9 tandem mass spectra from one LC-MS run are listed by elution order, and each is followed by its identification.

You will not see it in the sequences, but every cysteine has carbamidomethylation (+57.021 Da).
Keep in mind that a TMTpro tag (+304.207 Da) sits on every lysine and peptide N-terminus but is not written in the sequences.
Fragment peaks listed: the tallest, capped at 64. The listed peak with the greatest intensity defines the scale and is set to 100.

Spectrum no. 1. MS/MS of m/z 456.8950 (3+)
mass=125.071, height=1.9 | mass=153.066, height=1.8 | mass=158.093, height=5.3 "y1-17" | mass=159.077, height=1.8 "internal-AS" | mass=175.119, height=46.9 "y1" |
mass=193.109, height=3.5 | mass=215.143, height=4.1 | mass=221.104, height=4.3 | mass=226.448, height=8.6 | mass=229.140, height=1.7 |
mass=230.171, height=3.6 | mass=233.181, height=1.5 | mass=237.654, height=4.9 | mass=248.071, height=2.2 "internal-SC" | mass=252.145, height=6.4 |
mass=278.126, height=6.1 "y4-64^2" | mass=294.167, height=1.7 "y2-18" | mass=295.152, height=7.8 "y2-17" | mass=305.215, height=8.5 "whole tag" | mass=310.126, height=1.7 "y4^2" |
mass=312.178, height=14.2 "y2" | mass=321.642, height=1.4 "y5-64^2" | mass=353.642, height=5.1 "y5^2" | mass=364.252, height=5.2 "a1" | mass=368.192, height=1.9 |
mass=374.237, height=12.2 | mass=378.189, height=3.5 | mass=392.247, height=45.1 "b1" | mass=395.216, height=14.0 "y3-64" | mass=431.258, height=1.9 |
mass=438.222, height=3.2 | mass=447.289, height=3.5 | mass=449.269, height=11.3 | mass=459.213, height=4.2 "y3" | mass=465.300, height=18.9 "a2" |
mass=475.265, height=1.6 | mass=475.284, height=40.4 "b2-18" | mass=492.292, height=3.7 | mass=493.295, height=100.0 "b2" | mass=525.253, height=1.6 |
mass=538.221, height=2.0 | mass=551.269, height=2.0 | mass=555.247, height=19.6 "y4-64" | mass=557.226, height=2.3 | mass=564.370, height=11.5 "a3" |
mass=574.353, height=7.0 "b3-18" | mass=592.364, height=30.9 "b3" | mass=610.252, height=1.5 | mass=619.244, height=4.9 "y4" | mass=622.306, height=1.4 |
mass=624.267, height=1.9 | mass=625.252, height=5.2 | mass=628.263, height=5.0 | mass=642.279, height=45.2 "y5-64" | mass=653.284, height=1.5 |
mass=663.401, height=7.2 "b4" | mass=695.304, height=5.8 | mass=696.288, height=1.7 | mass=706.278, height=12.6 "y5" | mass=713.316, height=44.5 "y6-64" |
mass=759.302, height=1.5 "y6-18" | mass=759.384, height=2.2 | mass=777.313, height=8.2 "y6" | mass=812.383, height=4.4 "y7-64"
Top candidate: STVASCM[+15.9949]HR
Certainty: firm
PTMs: oxidation on M7; Chemical formula: C48[13C]7H94N16[15N]2O18S2; Protein match: Calcium/calmodulin-dependent protein kinase type II subunit alpha (Camk2a, P11275); Taxon: Rattus norvegicus

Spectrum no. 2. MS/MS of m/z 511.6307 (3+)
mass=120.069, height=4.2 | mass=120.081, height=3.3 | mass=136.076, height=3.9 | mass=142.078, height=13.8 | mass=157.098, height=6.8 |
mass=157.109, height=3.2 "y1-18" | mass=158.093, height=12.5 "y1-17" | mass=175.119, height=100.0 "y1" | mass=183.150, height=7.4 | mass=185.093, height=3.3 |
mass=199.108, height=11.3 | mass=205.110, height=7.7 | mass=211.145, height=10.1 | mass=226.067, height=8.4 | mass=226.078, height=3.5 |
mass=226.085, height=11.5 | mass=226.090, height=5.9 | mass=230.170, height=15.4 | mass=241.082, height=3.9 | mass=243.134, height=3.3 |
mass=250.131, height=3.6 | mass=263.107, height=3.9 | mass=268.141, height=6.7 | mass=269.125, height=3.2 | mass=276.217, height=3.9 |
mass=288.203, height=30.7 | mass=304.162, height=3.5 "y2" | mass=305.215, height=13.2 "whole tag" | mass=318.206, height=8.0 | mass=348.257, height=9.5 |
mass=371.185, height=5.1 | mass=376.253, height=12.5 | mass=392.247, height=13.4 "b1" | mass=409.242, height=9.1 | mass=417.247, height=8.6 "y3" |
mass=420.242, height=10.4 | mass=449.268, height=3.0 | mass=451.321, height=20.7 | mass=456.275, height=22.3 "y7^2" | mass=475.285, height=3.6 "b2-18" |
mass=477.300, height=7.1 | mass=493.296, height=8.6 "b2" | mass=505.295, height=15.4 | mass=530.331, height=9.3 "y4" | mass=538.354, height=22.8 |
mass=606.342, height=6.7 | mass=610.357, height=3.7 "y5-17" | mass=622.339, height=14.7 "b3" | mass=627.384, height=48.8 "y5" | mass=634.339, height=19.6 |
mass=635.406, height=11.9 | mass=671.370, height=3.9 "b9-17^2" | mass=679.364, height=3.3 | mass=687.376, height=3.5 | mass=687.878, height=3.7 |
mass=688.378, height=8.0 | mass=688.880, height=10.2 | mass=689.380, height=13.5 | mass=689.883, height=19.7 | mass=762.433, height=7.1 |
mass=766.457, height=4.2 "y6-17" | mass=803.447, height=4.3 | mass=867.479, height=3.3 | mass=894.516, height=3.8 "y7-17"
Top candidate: STEQRPLLER
Certainty: firm
PTMs: only the fixed ones; Chemical formula: C59[13C]7H114N18[15N]2O21; Protein match: Regulating synaptic membrane exocytosis protein 2 (Rims2, Q9JIS1); Taxon: Rattus norvegicus

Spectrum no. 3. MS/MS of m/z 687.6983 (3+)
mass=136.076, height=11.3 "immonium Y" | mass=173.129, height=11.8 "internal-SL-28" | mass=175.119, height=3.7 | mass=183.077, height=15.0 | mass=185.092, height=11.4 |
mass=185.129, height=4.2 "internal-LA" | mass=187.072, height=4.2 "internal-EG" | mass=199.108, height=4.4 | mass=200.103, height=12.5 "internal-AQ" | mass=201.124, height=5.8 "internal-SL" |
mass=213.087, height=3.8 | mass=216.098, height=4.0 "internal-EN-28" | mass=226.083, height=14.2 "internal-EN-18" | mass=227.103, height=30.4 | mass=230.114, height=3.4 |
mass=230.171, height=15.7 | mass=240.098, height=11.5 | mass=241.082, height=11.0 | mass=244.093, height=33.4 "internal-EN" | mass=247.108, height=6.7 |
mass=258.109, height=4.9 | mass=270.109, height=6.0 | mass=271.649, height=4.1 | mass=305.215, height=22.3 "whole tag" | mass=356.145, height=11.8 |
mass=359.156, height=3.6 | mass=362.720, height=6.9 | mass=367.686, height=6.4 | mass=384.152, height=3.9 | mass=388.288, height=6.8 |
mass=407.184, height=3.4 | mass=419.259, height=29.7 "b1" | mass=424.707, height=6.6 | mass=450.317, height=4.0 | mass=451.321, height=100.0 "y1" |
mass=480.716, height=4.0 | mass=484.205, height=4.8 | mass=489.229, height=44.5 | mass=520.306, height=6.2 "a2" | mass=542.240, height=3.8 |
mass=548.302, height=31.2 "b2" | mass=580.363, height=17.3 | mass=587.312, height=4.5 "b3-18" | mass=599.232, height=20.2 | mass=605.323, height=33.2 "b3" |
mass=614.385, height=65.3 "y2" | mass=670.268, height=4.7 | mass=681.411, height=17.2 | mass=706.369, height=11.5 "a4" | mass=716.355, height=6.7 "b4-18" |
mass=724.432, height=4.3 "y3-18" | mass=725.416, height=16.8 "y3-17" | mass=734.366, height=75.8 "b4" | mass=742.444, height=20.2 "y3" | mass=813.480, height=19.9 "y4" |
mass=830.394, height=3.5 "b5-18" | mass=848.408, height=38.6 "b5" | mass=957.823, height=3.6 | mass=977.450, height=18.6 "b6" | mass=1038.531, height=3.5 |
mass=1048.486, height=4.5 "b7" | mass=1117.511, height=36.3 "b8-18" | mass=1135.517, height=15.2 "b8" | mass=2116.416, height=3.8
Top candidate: NEGENEASLAQYK
Certainty: firm
PTMs: only the fixed ones; Chemical formula: C76[13C]14H143N19[15N]4O31; Protein match: Mitochondrial ribosomal protein S35 (Predicted) (Mrps35, A6IN39); Taxon: Rattus norvegicus

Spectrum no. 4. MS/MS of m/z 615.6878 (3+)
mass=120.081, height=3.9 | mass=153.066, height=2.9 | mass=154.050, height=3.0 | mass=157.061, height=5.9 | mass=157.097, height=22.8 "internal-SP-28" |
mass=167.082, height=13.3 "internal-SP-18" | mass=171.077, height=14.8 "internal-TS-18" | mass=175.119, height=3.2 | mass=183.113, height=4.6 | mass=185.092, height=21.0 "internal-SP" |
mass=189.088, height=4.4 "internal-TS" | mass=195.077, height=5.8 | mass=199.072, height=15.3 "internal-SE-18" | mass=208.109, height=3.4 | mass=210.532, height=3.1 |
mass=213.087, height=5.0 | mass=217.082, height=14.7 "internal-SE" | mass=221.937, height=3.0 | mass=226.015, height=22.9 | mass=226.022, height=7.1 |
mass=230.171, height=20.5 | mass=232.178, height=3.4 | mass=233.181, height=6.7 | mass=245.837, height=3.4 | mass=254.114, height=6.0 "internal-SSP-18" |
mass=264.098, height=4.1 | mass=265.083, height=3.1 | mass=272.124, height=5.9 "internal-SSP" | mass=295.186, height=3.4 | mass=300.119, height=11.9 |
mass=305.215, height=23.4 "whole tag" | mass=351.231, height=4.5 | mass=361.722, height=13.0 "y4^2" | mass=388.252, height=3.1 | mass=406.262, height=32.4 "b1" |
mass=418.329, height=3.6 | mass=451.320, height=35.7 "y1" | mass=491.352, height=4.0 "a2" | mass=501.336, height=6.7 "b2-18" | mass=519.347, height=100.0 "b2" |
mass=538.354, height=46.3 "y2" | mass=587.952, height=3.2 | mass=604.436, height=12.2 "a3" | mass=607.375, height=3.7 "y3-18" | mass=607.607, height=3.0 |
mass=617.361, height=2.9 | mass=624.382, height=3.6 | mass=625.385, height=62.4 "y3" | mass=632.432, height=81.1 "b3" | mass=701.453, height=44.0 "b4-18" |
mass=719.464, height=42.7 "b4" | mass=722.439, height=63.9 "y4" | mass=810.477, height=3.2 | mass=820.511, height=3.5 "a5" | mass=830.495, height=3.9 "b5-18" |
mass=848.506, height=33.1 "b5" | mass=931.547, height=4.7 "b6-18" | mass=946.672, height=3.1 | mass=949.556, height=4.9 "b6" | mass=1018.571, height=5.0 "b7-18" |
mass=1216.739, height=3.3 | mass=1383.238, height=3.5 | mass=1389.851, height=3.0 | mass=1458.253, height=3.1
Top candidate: TLLSETSSPSSK
Certainty: firm
PTMs: only the fixed ones; Chemical formula: C67[13C]14H139N15[15N]4O28; Protein match: ubiquitinyl hydrolase 1 (Usp24, A0A8I6A2B7); Taxon: Rattus norvegicus

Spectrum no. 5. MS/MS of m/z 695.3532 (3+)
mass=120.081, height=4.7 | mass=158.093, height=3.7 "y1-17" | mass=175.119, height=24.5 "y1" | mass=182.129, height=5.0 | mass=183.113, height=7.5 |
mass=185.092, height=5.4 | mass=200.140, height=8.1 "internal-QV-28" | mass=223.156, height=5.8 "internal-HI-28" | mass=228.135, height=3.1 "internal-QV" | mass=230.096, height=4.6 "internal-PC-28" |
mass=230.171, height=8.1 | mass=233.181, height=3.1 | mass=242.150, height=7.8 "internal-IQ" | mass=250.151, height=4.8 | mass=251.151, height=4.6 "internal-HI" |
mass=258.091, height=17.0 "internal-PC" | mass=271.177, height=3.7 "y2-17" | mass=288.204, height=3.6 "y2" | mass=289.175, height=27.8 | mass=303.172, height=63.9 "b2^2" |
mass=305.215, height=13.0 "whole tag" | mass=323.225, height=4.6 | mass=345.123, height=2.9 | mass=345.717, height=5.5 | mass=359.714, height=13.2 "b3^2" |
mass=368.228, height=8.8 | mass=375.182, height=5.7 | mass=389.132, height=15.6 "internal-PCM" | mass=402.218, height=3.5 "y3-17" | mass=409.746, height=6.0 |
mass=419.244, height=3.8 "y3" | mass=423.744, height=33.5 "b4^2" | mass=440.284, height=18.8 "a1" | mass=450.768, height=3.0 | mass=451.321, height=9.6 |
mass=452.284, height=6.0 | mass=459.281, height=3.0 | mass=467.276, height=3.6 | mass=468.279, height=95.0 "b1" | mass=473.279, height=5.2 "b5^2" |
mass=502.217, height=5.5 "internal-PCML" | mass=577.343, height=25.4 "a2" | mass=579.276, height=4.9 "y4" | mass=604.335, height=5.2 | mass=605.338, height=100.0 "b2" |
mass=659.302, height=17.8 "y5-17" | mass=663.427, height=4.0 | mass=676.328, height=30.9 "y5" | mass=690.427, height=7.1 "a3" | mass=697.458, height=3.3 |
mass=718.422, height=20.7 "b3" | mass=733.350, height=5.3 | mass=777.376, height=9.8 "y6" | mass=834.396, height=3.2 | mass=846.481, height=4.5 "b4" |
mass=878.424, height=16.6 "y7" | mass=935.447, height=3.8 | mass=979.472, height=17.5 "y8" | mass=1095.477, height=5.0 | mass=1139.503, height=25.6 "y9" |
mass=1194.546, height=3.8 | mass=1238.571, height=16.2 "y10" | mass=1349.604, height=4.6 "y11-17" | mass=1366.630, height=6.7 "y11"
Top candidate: YHIQVCTTTPCMLR
Certainty: firm
PTMs: only the fixed ones; Chemical formula: C83[13C]7H147N23[15N]2O25S3; Protein match: NADH dehydrogenase [ubiquinone] flavoprotein 2, mitochondrial (Ndufv2, P19234); Taxon: Rattus norvegicus

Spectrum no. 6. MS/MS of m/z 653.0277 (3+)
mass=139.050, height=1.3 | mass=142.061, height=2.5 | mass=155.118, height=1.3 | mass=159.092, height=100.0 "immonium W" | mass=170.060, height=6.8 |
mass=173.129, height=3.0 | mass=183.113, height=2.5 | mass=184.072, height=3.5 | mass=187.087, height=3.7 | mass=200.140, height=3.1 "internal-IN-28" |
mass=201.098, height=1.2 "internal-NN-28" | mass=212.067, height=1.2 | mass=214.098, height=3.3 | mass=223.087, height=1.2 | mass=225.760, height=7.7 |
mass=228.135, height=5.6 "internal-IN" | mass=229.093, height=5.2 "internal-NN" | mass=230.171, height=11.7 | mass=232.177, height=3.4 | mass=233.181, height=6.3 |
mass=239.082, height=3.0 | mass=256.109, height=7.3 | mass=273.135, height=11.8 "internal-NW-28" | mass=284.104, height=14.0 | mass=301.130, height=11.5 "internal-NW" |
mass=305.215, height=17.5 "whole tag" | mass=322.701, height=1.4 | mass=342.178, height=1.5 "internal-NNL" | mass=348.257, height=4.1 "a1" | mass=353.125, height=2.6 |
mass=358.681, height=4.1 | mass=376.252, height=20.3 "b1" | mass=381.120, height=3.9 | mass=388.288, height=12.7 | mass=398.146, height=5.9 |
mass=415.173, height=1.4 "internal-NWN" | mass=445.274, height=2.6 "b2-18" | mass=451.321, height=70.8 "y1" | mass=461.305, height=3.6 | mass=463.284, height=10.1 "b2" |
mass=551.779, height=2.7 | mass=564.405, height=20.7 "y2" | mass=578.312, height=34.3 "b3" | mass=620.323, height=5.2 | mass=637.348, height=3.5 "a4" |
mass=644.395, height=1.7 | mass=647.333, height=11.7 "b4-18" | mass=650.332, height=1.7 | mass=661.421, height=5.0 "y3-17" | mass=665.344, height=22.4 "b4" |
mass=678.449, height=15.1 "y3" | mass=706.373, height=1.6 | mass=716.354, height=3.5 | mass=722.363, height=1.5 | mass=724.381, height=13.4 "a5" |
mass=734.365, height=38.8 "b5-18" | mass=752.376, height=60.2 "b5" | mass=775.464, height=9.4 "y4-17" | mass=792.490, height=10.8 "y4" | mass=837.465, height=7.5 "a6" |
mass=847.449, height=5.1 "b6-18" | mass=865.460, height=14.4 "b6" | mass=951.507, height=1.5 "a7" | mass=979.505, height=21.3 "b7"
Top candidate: ASDSSINWNNLK
Certainty: firm
PTMs: only the fixed ones; Chemical formula: C73[13C]14H139N19[15N]4O27

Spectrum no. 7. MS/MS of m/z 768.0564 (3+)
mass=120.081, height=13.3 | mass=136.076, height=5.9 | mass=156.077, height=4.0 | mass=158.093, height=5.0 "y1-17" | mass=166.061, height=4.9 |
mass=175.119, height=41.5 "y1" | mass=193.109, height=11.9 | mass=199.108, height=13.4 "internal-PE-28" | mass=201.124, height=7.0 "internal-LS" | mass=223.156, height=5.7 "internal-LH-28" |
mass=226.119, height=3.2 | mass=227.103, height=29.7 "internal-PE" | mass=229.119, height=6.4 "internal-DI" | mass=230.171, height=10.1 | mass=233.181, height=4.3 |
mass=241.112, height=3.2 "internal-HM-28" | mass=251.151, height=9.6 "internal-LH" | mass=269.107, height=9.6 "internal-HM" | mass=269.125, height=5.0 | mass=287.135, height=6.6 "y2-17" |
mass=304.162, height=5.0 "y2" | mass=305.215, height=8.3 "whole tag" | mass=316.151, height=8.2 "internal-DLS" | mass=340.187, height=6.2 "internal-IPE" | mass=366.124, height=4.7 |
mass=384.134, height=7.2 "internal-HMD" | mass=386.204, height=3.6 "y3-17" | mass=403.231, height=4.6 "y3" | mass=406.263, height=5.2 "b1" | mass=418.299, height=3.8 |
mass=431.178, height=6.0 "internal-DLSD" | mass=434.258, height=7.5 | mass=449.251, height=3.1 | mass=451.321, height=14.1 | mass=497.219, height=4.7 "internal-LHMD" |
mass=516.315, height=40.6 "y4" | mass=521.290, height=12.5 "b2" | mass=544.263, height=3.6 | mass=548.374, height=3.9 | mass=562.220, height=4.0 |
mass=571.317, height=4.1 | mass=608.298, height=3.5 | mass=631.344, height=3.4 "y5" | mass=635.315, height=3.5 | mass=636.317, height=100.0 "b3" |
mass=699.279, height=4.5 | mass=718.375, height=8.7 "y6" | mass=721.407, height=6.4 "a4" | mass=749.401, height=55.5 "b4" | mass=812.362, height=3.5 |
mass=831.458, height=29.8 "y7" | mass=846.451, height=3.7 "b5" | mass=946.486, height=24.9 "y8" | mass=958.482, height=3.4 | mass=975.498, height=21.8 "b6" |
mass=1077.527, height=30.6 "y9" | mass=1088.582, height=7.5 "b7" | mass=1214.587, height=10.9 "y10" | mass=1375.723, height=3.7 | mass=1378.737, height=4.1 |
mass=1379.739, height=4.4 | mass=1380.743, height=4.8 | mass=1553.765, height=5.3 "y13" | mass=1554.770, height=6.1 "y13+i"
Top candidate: TDDIPELHMDLSDIVER
Certainty: firm
PTMs: only the fixed ones; Chemical formula: C92[13C]7H161N23[15N]2O35S; Protein match: ubiquitinyl hydrolase 1 (Usp32, A0ABK0LXJ2); Taxon: Rattus norvegicus

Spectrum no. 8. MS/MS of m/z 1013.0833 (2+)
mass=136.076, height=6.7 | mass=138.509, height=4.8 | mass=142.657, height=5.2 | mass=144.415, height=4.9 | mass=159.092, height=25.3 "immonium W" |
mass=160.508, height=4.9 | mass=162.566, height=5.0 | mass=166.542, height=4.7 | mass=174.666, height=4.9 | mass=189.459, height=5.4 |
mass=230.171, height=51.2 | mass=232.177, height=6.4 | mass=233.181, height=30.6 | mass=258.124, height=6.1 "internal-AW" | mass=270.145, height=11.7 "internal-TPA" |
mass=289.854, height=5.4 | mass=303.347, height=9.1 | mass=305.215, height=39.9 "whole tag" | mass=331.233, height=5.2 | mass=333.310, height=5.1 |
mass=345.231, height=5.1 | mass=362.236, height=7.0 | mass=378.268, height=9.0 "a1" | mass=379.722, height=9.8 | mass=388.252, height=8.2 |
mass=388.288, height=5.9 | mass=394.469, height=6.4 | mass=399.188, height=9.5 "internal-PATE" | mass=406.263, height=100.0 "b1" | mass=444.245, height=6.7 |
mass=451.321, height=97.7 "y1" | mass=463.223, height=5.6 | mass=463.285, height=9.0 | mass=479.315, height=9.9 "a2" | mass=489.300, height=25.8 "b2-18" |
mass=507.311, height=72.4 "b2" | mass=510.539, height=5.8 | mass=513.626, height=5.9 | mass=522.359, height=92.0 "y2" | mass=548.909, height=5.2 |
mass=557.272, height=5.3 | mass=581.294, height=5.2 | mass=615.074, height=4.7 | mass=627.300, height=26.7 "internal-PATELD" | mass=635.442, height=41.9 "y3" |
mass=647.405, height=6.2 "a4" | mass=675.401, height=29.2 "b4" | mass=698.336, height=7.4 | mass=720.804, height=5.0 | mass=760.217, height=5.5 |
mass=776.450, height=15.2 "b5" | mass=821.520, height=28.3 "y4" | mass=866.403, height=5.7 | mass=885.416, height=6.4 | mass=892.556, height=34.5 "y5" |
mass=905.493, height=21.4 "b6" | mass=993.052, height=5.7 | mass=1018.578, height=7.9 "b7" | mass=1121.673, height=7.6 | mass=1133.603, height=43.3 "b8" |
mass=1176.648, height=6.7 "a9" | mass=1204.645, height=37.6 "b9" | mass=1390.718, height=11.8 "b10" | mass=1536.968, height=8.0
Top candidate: TTPATELDAWLAK
Certainty: firm
PTMs: only the fixed ones; Chemical formula: C80[13C]14H151N17[15N]4O27; Protein match: UPF0696 protein C11orf68 homolog (Bles03, Q566Q8); Taxon: Rattus norvegicus

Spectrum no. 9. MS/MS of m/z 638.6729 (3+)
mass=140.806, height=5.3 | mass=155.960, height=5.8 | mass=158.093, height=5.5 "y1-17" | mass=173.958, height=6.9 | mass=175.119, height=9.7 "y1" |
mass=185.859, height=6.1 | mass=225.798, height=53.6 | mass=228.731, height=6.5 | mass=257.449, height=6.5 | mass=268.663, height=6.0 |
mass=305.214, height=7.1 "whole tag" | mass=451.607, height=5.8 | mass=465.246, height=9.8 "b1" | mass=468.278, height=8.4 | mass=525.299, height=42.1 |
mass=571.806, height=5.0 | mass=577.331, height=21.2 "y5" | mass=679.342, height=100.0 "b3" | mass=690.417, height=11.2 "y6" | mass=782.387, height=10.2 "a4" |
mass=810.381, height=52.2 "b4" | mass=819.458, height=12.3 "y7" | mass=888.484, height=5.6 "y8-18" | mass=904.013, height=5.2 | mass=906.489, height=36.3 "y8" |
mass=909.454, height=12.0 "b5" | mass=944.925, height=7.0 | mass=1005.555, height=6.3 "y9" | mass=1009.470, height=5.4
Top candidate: CVDMVVSELTSTIR
Certainty: firm
PTMs: only the fixed ones; Chemical formula: C74[13C]7H141N19[15N]2O27S2; Protein match: Dynamin-1 (Dnm1, P21575); Taxon: Rattus norvegicus

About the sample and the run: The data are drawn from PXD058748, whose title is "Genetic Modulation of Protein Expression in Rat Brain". This sample is of Rattus norvegicus origin. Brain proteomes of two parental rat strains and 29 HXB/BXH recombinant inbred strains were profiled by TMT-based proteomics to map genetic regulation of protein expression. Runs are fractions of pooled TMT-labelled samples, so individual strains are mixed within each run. Experimental condition: material: whole brain. The digesting enzyme was trypsin. The measurements used Orbitrap Fusion as the mass spectrometer and HCD for fragmentation.